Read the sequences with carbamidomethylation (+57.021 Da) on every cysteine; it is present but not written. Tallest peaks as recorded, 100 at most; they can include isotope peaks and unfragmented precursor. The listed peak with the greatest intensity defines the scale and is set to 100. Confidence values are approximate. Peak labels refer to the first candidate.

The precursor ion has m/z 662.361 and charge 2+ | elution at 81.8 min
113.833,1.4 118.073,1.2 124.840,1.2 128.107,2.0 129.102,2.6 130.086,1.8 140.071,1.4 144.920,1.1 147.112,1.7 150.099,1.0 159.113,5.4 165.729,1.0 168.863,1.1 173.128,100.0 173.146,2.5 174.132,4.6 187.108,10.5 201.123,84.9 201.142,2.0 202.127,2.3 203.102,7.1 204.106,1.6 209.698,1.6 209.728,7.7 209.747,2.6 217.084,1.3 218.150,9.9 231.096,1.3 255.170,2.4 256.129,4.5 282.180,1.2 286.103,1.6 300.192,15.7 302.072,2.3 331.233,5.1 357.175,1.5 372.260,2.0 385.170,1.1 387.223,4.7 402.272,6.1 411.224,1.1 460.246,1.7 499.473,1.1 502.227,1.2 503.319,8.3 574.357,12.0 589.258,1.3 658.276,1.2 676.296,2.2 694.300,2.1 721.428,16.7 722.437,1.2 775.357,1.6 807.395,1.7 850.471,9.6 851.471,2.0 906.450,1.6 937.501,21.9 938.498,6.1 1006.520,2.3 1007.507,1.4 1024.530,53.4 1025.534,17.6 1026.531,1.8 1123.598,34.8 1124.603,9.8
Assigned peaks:
* 147.112 = y1 +K
* 218.150 = y2 +A
* 331.233 = y3 +I
* 402.272 = y4 +A
* 503.319 = y5 +T
* 574.357 = y6 +A
* 721.428 = y7 +F
* 850.471 = y8 +E
* 937.501 = y9 +S
* 1024.530 = y10 +S
* 1123.598 = y11 +V
* 201.123 = b2 +SI
* 300.192 = b3 +V
* 387.223 = b4 +S
* 129.102 = y1-H2O
* 130.086 = y1-NH3
* 460.246 = y9-H2O^2
* 1006.520 = y10-H2O
* 1007.507 = y10-NH3
* 282.180 = b3-H2O
* 173.128 = a2
* 159.113 = internal VS-CO
* 187.108 = internal VS
* 217.084 = internal SE
* 174.132 = a2 isotope
* 202.127 = b2 isotope
* 722.437 = y7 isotope
* 851.471 = y8 isotope
* 938.498 = y9 isotope
* 1025.534 = y10 isotope
* 1026.531 = y10 2nd isotope
* 1124.603 = y11 isotope
Top candidate: SIVSSEFATAIAK (prob. 99%)
PTMs: none; Calculated mass: 1322.7082 Da; Protein: Phosphoglucomutase (BSQ49_03095, A0A3Q8C8Z5); Position in protein: 357-369; Precursor neutral mass: 1322.707 Da

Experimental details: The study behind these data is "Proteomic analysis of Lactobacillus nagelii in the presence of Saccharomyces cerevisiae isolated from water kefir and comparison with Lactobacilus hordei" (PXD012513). Cultures TCA-precipitated, acetone washed, urea lysis with glass-bead disruption, DTT reduction, chloroacetamide alkylation, trypsin digestion, C18 desalting; nanoLC C18 120 min gradient on Q Exactive HF, data-dependent HCD, label-free. Sample details: organism: Liquorilactobacillus hordei; strain: TMW 1.1822; material: whole culture cells; treatment: none (single culture); time: 10 hour; medium: water kefir medium. Peptides were generated by digestion with trypsin. Fragment spectra were generated by HCD and measured on Q Exactive HF.